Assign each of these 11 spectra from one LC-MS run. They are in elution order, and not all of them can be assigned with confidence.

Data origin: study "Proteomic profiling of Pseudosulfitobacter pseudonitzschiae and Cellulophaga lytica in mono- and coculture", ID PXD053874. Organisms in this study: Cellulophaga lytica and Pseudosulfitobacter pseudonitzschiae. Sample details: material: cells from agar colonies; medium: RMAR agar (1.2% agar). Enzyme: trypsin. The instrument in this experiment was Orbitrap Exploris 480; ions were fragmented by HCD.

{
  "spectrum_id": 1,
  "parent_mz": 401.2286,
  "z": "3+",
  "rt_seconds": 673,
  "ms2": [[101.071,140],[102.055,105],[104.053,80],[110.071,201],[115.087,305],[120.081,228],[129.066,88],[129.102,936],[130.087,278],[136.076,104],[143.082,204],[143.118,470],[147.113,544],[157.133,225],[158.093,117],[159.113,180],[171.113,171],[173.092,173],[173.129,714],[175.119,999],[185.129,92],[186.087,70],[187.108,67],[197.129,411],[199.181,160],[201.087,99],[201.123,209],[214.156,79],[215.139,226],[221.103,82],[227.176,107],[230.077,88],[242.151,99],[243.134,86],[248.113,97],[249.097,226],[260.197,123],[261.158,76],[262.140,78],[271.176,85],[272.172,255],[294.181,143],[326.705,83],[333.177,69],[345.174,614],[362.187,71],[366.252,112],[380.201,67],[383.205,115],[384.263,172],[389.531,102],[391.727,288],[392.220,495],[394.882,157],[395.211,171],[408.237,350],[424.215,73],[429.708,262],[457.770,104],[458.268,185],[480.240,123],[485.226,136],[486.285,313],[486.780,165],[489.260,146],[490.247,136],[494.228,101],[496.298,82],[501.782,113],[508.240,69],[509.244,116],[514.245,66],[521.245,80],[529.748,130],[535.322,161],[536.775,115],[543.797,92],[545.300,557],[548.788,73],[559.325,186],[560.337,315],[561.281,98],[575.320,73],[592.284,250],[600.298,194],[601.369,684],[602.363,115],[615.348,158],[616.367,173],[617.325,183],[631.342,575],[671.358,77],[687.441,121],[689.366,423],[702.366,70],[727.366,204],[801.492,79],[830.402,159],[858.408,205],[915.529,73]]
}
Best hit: unknown
Measured neutral mass: 1200.664 Da

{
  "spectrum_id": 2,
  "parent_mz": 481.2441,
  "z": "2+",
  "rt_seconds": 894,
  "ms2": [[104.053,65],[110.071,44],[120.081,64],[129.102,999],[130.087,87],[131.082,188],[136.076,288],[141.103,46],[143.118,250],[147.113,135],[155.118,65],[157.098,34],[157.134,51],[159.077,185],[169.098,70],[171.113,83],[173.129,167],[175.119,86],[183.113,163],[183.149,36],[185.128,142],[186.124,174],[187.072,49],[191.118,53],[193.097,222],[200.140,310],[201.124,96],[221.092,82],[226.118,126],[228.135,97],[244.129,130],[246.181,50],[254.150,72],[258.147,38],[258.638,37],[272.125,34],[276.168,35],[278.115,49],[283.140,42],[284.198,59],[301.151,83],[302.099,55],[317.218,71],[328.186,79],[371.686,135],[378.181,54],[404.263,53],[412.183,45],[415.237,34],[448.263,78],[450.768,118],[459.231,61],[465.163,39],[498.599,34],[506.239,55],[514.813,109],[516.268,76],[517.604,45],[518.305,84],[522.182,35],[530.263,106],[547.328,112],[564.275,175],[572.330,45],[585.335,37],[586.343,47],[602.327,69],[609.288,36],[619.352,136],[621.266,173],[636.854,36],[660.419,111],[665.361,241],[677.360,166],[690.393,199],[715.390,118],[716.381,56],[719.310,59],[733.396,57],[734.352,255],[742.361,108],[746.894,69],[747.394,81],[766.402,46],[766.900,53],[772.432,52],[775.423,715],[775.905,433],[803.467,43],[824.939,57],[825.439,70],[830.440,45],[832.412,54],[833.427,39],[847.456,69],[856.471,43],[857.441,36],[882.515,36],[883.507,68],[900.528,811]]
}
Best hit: NLIDQGC[+71.0371]K - probable
Measured neutral mass: 960.474 Da
Fragment assignments:
129.102: y1-H2O
130.087: y1-NH3
147.113: y1
200.140: a2
228.135: b2
378.181: y3
506.239: y4
621.266: y5
734.352: y6
Probably co-isolated: LSAVGYGEDKPIATNKTR (4+, m/z 480.76): y1 175.119, b2 201.124, y2 276.168, y3 404.263, y4 518.305, y5 619.352, y6 690.393, y8 900.528

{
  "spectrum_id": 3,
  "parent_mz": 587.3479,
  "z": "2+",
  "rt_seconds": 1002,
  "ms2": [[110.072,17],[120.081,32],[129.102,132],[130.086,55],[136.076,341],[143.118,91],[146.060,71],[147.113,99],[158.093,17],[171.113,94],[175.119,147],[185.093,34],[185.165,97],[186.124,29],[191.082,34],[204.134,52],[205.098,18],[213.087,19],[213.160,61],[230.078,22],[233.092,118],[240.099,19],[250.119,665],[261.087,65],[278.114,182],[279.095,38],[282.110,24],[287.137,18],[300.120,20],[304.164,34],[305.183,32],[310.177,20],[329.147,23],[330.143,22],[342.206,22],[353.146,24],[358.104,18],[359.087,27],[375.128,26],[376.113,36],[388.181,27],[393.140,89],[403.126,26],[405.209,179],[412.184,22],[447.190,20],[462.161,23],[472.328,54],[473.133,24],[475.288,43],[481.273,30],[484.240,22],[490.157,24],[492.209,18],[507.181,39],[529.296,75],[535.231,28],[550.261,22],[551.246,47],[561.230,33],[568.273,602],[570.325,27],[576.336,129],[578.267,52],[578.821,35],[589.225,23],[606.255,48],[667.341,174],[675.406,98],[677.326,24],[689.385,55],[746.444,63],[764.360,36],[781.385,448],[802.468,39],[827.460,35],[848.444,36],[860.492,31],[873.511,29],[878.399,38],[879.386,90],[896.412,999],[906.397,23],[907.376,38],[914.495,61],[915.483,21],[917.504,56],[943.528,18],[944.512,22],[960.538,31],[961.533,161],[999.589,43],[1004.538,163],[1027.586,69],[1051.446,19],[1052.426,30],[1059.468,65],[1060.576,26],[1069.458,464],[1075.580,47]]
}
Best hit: IVLSREESLK - favoured
Measured neutral mass: 1172.681 Da
Fragment assignments:
129.102: y1-H2O
130.086: y1-NH3
147.113: y1
185.165: a2
213.160: b2
481.273: y8++
827.460: b7
848.444: y7
914.495: b8
943.528: y8-H2O
944.512: y8-NH3
961.533: y8
999.589: a9
1027.586: b9
Probably co-isolated: NYDNVYTER (2+, m/z 587.26): y1 175.119, b2 278.114, y2 304.164, b3 393.140, y3 405.209, b4 507.181, y4 568.273, b5 606.255, y5 667.341, y6 781.385, y7 896.412, y8 1059.468

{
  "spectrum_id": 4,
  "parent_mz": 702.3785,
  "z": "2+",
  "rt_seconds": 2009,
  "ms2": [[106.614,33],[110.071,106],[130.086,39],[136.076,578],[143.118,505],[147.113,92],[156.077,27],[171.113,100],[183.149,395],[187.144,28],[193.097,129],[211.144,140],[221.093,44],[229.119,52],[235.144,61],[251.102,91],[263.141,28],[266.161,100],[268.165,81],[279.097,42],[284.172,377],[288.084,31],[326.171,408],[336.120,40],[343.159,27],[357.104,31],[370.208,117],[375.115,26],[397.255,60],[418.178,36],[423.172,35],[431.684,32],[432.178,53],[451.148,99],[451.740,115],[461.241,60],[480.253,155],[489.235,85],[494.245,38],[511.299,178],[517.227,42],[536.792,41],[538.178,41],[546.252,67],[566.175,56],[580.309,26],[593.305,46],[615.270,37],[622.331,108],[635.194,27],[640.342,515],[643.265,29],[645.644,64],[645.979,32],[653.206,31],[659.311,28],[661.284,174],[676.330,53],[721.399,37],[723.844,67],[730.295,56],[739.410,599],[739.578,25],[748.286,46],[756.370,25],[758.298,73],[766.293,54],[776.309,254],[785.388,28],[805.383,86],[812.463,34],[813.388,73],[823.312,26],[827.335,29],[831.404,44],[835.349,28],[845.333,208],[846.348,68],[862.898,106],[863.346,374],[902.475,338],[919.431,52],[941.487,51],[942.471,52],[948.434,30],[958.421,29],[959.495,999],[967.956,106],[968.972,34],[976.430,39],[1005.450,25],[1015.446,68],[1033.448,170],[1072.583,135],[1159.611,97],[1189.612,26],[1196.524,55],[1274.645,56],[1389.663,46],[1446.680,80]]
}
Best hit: no reliable match
Measured neutral mass: 1402.742 Da
Some peaks fit a peptide that may have been co-isolated: GLPLDYGDDSLGYVENIHK (3+, m/z 702.35): y1 147.113, b2 171.113, b3 268.165, y2 284.172, y3 397.255, y4 511.299, y5 640.342, y6 739.410, y7 902.475, y8 959.495, b10 1033.448, y9 1072.583, y10 1159.611, y11 1274.645, y12 1389.663, y13 1446.680

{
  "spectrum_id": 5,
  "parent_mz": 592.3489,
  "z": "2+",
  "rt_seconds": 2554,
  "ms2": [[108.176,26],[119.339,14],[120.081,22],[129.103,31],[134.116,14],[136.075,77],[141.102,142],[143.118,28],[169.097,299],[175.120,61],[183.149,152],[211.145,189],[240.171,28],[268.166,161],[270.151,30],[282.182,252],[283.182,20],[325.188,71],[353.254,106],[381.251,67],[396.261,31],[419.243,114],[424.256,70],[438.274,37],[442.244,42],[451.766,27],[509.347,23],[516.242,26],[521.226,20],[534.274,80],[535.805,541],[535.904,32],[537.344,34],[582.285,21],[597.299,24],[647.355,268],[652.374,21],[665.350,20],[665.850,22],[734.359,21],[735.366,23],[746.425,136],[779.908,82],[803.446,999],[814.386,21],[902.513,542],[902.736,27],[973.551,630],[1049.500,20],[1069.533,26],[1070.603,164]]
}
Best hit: IPAKARETAAR - uncertain
Measured neutral mass: 1182.683 Da
Fragment assignments:
141.102: int PA-CO
169.097: int PA
175.120: y1
183.149: a2
211.145: b2
282.182: b3
451.766: y8++
535.805: y10++
902.513: y8
973.551: y9
1070.603: y10
Probably co-isolated: DGRIPLSTFRADIDYALNEAHTTYGR (5+, m/z 591.30): b4 442.244, y5 597.299, b6 652.374, y6 734.359

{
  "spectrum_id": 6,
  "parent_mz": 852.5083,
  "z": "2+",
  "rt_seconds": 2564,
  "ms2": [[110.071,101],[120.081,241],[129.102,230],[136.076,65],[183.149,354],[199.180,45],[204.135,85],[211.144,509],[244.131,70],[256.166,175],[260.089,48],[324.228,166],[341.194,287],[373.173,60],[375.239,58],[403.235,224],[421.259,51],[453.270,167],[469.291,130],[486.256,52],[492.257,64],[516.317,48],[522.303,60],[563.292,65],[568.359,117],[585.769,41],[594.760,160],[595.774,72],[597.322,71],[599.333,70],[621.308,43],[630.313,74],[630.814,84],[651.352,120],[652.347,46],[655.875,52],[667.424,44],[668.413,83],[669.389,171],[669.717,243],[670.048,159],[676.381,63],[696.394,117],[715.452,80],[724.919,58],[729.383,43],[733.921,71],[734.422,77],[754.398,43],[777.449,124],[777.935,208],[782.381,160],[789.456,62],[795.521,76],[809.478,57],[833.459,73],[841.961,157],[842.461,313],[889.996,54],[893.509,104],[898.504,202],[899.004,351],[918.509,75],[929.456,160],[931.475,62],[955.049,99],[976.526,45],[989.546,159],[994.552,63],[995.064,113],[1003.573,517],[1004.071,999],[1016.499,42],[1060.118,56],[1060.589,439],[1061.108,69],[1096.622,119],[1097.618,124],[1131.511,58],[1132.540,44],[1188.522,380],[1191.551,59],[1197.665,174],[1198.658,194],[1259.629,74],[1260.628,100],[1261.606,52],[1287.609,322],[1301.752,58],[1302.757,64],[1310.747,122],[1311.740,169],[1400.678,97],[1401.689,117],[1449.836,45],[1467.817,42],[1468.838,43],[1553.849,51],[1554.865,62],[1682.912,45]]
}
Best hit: unidentified
Measured neutral mass: 1703.002 Da
Some peaks fit a peptide that may have been co-isolated: LGIHTEMFSDGVLPLIESGVITGEDKVVKHGK (4+, m/z 852.21): y2 204.135, y3 341.194, b4 421.259, y4 469.291, b5 522.303, y5 568.359, y6 667.424, y7 795.521, b8 929.456, b10 1131.511, y11 1197.665, b12 1287.609, y12 1310.747, y16 1682.912

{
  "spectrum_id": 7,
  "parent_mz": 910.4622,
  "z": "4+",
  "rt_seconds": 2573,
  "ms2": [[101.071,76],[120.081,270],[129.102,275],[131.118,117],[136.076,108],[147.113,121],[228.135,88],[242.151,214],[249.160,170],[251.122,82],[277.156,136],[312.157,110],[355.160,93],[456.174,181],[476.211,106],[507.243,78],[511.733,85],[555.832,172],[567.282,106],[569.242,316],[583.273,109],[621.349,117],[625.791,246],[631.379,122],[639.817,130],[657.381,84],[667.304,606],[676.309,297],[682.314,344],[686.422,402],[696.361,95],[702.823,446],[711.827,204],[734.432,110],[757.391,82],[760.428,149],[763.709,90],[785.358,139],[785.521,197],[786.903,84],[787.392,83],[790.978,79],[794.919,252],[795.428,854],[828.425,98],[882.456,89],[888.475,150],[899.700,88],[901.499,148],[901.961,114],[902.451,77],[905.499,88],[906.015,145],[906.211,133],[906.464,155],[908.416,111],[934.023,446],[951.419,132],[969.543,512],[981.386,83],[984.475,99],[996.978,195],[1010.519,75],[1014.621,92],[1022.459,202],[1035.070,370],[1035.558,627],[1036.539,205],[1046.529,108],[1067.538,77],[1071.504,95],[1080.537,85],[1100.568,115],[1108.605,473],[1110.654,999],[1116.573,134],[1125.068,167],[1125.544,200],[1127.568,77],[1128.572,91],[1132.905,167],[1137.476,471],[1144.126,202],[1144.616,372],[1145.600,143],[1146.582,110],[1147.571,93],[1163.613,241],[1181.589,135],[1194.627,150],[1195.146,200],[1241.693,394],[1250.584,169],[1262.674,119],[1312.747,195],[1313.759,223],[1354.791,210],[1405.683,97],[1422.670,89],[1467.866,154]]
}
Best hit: not identified
Measured neutral mass: 3637.820 Da

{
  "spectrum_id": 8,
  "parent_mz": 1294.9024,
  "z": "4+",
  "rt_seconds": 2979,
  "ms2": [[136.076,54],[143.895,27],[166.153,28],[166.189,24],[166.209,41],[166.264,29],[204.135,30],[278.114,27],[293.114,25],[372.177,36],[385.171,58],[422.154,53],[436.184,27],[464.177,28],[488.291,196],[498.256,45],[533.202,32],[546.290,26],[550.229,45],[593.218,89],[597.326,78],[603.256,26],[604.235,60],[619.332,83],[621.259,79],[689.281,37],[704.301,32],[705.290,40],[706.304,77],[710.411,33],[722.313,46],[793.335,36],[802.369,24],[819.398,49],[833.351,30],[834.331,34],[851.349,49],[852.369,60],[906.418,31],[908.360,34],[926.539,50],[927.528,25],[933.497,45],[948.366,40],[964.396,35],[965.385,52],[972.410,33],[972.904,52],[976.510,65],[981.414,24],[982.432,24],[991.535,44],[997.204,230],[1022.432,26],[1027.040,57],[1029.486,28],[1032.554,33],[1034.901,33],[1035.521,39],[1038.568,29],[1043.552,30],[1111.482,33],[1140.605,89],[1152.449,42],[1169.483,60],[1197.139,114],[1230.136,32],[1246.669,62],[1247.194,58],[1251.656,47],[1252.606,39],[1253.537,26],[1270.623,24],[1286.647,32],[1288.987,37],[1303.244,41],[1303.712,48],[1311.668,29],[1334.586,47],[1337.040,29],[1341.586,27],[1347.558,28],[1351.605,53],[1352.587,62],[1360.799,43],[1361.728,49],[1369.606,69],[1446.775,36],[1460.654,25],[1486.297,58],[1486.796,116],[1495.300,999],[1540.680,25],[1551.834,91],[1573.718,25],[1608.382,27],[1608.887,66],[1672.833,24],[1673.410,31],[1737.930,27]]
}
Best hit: unidentified
Measured neutral mass: 5175.580 Da

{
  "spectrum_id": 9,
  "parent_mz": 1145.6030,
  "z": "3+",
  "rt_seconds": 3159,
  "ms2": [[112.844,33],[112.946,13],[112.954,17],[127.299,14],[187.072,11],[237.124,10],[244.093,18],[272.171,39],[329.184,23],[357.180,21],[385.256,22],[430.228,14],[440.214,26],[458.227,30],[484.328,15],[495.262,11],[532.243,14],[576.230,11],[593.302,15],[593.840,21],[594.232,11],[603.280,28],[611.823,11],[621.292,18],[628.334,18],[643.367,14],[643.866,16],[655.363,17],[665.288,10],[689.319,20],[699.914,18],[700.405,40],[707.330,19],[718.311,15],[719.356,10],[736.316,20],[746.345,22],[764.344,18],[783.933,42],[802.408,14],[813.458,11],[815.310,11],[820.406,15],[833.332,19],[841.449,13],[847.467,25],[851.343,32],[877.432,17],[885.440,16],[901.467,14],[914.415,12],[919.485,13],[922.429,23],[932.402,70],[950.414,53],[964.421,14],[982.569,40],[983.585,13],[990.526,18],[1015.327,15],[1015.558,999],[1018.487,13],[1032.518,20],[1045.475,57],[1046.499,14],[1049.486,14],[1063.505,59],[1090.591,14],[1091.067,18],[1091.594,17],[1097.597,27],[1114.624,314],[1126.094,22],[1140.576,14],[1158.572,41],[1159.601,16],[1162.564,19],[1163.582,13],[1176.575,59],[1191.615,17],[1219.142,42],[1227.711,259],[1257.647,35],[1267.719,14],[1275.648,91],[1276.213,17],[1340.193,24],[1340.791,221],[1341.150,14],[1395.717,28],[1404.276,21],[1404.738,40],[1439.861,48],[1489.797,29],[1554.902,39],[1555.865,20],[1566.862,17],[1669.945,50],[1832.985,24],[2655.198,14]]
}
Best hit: ISEQGIKEIGEAIELMADAEGLQAHKNAVTLR - favoured
Measured neutral mass: 3433.787 Da
Fragment assignments:
440.214: b4-H2O
458.227: b4
628.334: b6
847.467: y16++
1090.591: y20++
1126.094: y21++
1140.576: b22-H2O++
1219.142: y23++
1275.648: y24++
1340.193: y25++
1395.717: y26-NH3++
1404.276: y26++
1489.797: y14-H2O

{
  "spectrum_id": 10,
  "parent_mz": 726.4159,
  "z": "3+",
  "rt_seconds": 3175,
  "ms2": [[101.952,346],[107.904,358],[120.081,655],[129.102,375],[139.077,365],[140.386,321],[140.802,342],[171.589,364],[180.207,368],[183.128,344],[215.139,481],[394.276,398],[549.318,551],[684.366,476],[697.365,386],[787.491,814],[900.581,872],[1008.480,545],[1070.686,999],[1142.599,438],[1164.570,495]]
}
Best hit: GHQLISDEQVGILTLLAELK - probable
Theoretical neutral mass: 2176.2103 Da
Error: +7.1 ppm
Bonds covered: 6 of 19
Measured neutral mass: 2176.226 Da
Fragment assignments:
129.102: y1-H2O
215.139: int LT
549.318: b5
787.491: y7
900.581: y8
1008.480: b9
1070.686: y10
1164.570: b11

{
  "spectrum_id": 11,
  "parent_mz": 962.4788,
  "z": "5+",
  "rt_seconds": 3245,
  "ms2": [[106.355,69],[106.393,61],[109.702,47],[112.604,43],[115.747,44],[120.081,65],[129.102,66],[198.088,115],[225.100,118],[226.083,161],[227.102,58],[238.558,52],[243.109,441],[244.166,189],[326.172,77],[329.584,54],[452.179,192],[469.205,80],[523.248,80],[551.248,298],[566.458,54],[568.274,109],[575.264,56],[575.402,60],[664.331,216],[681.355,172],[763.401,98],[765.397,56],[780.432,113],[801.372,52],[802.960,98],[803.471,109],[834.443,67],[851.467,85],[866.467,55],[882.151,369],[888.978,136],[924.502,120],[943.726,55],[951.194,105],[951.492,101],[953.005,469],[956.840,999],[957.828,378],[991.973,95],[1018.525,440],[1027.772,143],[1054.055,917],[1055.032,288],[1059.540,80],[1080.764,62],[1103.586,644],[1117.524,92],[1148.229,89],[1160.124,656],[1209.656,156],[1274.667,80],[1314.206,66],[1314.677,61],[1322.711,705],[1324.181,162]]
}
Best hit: not identified
Measured neutral mass: 4807.358 Da